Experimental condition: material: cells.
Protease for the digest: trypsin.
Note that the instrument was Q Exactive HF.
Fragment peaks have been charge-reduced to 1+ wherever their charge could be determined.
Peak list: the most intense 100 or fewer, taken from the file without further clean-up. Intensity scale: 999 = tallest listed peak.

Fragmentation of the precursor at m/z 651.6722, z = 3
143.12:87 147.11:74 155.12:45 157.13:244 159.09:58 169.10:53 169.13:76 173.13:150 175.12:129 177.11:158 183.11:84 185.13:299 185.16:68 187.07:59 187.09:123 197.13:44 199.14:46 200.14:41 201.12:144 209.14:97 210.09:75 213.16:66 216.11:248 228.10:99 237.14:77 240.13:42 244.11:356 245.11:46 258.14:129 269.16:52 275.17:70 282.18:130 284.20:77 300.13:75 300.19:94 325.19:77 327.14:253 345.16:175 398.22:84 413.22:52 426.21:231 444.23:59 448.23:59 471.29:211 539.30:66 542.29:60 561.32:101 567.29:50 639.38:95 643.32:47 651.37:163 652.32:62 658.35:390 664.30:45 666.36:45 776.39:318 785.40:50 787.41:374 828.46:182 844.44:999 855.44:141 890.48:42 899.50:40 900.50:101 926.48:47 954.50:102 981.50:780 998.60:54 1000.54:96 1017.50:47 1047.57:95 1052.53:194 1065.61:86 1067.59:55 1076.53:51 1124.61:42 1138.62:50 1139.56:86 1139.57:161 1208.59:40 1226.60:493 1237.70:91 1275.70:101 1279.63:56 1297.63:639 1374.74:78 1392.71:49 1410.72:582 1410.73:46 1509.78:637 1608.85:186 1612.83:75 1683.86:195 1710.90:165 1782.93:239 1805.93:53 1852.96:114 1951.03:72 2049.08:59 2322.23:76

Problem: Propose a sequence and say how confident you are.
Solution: GWTVVLASSAHGPELAAMR
Assignment confidence: 0.99

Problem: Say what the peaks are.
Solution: y8 844.44 | y9 981.50 | y13 1297.63 | y15 1509.78 | y14 1410.72 | y12 1226.60 | y7 787.41 | b2 244.11 | int(LA) 185.13 | b3-H2O 327.14 | a2 216.11 | int(LA-CO) 157.13 | b4-H2O 426.21 | y10 1052.53 | y16 1608.85 | b3 345.16 | int(TV-CO) 173.13 | int(TV) 201.12 | int(TVV-H2O) 282.18 | y1 175.12 | b10-H2O 954.50 | y5 561.32 | int(TVV) 300.19 | y11 1139.56 | int(TV-H2O) 183.11 | int(VLA) 284.20 | int(VL-CO) 185.16 | int(VL) 213.16 | b4 444.23 | y4 448.23 | Imm-W 159.09 | y13-H2O 1279.63 | int(VV) 199.14 | b2 iso1 245.11 | y12-H2O 1208.59

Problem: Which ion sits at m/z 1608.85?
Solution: The ion y16 accounts for m/z 1608.85: the last 16 residues (VVLASSAHGPELAAMR), charge 1+.